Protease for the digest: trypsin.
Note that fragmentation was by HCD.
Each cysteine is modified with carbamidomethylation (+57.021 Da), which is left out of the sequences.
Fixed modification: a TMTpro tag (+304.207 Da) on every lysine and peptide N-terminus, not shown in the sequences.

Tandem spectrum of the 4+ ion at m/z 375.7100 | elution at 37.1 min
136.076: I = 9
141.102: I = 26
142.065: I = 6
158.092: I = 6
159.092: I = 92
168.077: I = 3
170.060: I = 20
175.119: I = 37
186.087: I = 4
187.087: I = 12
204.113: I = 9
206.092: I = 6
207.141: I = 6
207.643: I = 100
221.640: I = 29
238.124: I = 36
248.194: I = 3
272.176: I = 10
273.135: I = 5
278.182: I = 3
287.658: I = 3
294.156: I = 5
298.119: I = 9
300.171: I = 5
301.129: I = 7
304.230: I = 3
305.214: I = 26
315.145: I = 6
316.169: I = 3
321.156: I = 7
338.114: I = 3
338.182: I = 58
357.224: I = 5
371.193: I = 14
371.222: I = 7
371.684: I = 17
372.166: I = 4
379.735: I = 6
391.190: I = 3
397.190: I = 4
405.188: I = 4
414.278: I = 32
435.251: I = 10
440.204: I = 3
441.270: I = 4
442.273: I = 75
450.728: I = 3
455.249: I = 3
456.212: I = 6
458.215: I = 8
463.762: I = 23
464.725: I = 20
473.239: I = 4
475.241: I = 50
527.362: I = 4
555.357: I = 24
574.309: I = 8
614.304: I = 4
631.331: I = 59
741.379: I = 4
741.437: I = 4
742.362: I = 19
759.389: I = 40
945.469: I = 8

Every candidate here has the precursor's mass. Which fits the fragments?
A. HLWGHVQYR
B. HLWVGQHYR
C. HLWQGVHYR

Answer: C (HLWQGVHYR).

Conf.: very strong, 99%
Labelled peaks: 136.08 -> imm Y, 158.09 -> y1-NH3, 159.09 -> imm W, 175.12 -> y1, 186.09 -> int. QG, 221.64 -> b1^2+, 238.12 -> y3^2+, 272.18 -> int. LW-CO, 273.14 -> int. HY-CO, 278.18 -> b2^2+, 287.66 -> y4^2+, 294.16 -> int. GVH, 300.17 -> int. LW, 301.13 -> int. HY, 305.21 -> cleaved tag, 315.15 -> int. WQ, 316.17 -> y5^2+, 321.16 -> y2-NH3, 338.18 -> y2, 371.22 -> b3^2+, 371.68 -> y6-NH3^2+, 372.17 -> int. WQG, 414.28 -> a1, 435.25 -> b4^2+, 442.27 -> b1, 455.25 -> b5-NH3^2+, 458.22 -> y3-NH3, 463.76 -> b5^2+, 464.73 -> y7-NH3^2+, 473.24 -> y7^2+, 475.24 -> y3, 527.36 -> a2, 555.36 -> b2, 574.31 -> y4, 614.30 -> y5-NH3, 631.33 -> y5, 741.44 -> b3, 742.36 -> y6-NH3, 759.39 -> y6, 945.47 -> y7